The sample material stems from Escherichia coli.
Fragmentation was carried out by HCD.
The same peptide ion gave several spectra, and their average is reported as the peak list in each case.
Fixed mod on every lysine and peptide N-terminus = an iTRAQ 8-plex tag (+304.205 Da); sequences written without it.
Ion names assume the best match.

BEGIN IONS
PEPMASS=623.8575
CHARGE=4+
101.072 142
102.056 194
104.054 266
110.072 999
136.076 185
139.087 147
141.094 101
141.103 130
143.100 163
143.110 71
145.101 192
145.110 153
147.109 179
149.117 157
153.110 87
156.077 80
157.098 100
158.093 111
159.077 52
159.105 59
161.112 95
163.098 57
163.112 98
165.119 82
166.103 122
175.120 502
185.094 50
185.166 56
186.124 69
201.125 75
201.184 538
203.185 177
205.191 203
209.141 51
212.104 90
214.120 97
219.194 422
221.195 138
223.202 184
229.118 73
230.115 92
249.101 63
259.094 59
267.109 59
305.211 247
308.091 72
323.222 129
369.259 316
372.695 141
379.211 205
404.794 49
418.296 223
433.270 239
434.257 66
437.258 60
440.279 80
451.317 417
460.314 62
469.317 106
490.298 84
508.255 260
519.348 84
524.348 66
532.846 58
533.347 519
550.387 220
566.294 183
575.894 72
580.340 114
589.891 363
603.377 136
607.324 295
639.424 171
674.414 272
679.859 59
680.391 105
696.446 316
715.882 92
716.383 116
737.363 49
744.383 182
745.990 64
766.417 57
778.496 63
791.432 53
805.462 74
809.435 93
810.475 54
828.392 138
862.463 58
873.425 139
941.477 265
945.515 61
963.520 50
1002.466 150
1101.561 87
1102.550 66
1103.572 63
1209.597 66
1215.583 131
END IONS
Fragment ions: 101.072 (Imm-Q); 102.056 (Imm-E); 110.072 (Imm-H); 158.093 (y1-NH3); 175.120 (y1); 305.211 (intact tag); 369.259 (b1++); 372.695 (y6++); 379.211 (y3); 460.314 (b3-H2O++); 469.317 (b3++); 508.255 (y4); 524.348 (b4-H2O++); 533.347 (b4++); 589.891 (b5++); 607.324 (y5); 639.424 (b6++); 696.446 (b7++); 744.383 (y6); 745.990 (b8++); 873.425 (y7); 1002.466 (y8); 1215.583 (y10)
Assignment: KVTQLVNVEEHVEGFR (prob. 99%)
Elemental formula: C97[13C]14H182N30[15N]2O32; Calculated mass: 2491.4008 Da; From protein: Transcriptional regulator MntR (mntR, P0A9F1); Position in protein: 12-27; Organism: Escherichia coli; Residues the ladder does not order: V2-T3, G14-F15